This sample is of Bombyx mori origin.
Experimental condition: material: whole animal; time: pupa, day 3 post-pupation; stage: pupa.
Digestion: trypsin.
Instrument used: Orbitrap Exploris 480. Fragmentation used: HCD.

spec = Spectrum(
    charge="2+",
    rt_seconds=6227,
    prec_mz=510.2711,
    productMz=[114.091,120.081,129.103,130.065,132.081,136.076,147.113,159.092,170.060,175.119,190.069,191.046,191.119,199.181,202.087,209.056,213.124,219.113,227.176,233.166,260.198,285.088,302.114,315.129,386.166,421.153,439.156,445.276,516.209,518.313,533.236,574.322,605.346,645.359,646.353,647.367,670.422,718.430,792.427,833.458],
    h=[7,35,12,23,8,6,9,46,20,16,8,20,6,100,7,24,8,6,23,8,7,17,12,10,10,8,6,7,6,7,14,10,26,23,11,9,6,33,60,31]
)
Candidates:
1) WDLSMIVR (confidence 0.99)
PTMs: none
Formula: C46H74N12O12S
Monoisotopic mass: 1018.5270 Da
Mass error: +0.6 ppm
Protein match: Uncharacterized protein (A0A8R2ANH9)
Protein positions: 13-20
Species: Bombyx mori
Order not fixed by the main ion series: M5-V7
Peaks accounted for:
175.119  y1 +R
518.313  y4 +MIV
605.346  y5 +S
718.430  y6 +L
833.458  y7 +D
302.114  b2 +WD
159.092  imm(W)
Probable co-eluting peptide: LIFAENAIK/2 at m/z 509.80, with y1 147.113, b2 227.176, y2 260.198, y4 445.276, b5 574.322, y6 645.359, y7 792.427